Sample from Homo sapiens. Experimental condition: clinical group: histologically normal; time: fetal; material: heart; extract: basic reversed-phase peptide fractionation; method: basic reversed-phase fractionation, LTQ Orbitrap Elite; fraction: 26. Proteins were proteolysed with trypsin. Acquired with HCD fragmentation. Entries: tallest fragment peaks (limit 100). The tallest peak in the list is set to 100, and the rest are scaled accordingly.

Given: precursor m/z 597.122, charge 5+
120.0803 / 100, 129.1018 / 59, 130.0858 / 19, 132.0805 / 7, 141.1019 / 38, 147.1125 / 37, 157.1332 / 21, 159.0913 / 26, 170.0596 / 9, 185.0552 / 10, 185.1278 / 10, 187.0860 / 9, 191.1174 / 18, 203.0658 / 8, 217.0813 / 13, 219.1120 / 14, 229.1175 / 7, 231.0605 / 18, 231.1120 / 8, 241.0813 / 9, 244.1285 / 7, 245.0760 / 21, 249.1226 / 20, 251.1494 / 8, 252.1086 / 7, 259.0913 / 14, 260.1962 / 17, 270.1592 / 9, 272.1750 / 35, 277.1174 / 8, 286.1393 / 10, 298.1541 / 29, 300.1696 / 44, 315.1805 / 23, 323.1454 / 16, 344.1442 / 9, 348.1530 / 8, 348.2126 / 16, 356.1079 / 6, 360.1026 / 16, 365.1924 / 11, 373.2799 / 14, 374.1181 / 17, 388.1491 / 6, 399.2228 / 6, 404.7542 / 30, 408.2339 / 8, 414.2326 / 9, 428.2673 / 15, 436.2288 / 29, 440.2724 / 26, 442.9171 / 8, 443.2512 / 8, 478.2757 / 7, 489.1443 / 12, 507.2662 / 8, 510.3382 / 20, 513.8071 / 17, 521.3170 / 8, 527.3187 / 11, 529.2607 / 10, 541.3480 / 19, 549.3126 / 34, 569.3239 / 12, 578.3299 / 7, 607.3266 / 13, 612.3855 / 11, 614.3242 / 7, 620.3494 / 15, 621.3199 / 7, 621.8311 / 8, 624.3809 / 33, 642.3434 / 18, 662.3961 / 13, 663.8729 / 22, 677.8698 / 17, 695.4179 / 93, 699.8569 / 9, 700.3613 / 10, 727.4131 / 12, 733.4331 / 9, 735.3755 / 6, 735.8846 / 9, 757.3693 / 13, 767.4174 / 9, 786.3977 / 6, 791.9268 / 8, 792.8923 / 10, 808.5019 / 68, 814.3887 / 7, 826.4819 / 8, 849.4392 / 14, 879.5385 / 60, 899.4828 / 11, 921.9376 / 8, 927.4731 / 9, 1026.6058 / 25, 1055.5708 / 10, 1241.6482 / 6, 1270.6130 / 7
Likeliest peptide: IWKLADVDKDGLLDDEEFALANHLIK
Reliability: secure, 99%
Modified residues: none
Calculated mass: 2980.5546 Da
Matched intensity: 74%
Cleavages seen: 20 of 25
Taxon: Homo sapiens
Neutral mass: 2980.574 Da
Residues whose order the peaks leave open: I1-W2, D8-G11, L13-D14
Matched peaks: immonium F 120.08, y1-H2O+ 129.10, y1-NH3+ 130.09, y1+ 147.11, int LA-CO 157.13, immonium W 159.09, int LA 185.13, int FA-CO 191.12, int DD-CO 203.07, int DE-CO 217.08, int FA 219.11, int LD 229.12, int DD 231.06, int EE-H2O 241.08, int DK 244.13, int DE 245.08, int EF-CO 249.12, int HL 251.15, int NH 252.11, int EE 259.09, y2+ 260.20, a2+ 272.18, int EF 277.12, int ADV 286.14, b2+ 300.17, int WK 315.18, int ANH 323.15, int LDD 344.14, int EFA 348.15, y6++ 348.21, int DEE-H2O 356.11, int DDE 360.10, int NHL 365.19, y3+ 373.28, int DEE 374.12, int LADV 399.22, y7++ 404.75, int KDGL 414.23, b3+ 428.27, int LANH 436.23, y8++ 440.27, int NHLI 478.28, int DDEE 489.14, y4+ 510.34, y9++ 513.81, b4+ 541.35, y10-H2O++ 569.32, y10++ 578.33, b5+ 612.39, y5+ 624.38, b12++ 677.87, y6+ 695.42, y12++ 700.36, b6+ 727.41, b14++ 791.93, y7+ 808.50, b7+ 826.48, b15++ 849.44, y8+ 879.54, y9+ 1026.61, b11+ 1241.65